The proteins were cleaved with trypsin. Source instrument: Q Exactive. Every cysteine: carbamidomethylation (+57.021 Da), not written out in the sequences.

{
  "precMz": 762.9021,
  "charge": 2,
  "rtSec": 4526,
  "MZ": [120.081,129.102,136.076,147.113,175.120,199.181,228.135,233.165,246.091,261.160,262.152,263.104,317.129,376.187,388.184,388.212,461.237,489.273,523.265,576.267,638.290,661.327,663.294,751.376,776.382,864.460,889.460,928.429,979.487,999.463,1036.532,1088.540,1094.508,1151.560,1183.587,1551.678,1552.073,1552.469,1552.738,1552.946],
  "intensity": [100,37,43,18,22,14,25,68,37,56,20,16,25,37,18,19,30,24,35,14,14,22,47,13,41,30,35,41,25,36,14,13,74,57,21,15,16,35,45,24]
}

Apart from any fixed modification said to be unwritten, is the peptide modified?
No.

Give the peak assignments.
F immonium at 120.081, a2 at 233.165, y10 at 1151.560, b2 at 261.160, y6 at 663.294, y7 at 776.382, y1-H2O at 129.102, FID internal at 376.187, y8 at 889.460, y4 at 461.237, b4 at 489.273, y1 at 147.113, y5 at 576.267, y9 at 1036.532

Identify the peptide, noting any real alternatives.
IFIDFLLSDEGQK
Estimated confidence: 99%
Further peaks fit a co-eluting peptide: MNALDDLIDNFSR/2 at m/z 762.36, with y1 at 175.120, b2 at 246.091, y2 at 262.152, b3 at 317.129, y4 at 523.265, y5 at 638.290, y6 at 751.376, y7 at 864.460, y8 at 979.487, y9 at 1094.508